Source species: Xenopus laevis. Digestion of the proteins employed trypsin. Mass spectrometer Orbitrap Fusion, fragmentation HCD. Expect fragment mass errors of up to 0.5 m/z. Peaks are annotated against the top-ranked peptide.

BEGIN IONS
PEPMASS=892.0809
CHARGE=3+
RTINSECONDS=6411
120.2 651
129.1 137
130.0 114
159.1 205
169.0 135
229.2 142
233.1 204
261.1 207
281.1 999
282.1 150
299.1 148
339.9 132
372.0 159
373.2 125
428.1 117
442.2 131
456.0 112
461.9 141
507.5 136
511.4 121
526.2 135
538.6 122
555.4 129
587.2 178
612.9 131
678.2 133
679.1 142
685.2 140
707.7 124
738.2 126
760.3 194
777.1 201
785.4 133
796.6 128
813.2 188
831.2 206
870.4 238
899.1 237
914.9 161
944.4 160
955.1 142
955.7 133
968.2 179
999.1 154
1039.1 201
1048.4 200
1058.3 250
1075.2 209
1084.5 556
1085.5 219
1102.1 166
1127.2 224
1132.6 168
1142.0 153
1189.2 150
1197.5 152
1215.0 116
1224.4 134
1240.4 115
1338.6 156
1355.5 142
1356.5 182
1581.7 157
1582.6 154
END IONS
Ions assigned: 281.1 is y2; 507.5 is y4; 372.0 is b3; 587.2 is b6; 813.2 is b8; 1224.4 is b12; 612.9 is b12²⁺; 1084.5 is b20²⁺; 1197.5 is b22²⁺; 760.3 is b15-H2O²⁺; 120.2 is Imm-F; 159.1 is Imm-W
Hits:
- WANTGGPEPSNLLAEDRDEDLLFD [fairly high, 90%]
Molecular formula: C116H172N30O43
Error: +0.5 ppm
Explained intensity: 31%
Backbone bonds with an ion: 6 of 23
Protein match: V-type proton ATPase subunit D (XELAEV_18042668mg, A0A974C4L7)
Residues: 242-265
Species: Xenopus laevis
Stretches of unproven order: W1-N3, T4-G6, P7-E8, P9-L12, L13-D20, F23-D24